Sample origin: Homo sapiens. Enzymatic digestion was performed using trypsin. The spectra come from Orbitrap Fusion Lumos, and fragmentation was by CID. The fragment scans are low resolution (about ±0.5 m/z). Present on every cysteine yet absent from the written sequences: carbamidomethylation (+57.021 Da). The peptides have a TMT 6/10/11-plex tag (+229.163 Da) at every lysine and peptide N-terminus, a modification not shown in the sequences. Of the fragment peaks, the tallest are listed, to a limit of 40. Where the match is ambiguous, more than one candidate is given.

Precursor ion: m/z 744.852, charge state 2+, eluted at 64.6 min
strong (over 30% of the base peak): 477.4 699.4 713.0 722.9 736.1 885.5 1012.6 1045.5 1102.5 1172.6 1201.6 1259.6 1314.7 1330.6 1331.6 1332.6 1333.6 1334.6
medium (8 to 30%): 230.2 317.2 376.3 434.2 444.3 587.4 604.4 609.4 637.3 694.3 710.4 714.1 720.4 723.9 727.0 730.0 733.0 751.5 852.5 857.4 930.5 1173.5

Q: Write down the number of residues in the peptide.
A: The peptide is 10 residues long.

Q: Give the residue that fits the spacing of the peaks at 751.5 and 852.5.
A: Gap 101.0: threonine (T), residue mass 101.0.

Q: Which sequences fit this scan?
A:
  SCCTFCGVLR (99%)

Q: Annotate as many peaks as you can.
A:
mz,ion
317.2,b1
376.3,y6^2
444.3,y4
477.4,b2
587.4,y5-17
604.4,y5
609.4,a3
637.3,b3
710.4,a4
720.4,b4-18
736.1,p-18^2
751.5,y6
852.5,y7
857.4,a5
885.5,b5
1012.6,y8
1045.5,b6
1102.5,b7
1172.6,y9
1173.5,y9 13C
1201.6,b8
1314.7,b9

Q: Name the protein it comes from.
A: Cytoplasmic tRNA 2-thiolation protein 1 (CTU1, Q7Z7A3), residues 142 to 151.

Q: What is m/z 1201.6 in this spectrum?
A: Identity of m/z 1201.6: b8 - the first 8 residues (SCCTFCGV), charge 1+.

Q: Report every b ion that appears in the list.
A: b1, b2, b3, b5, b6, b7, b8 and b9.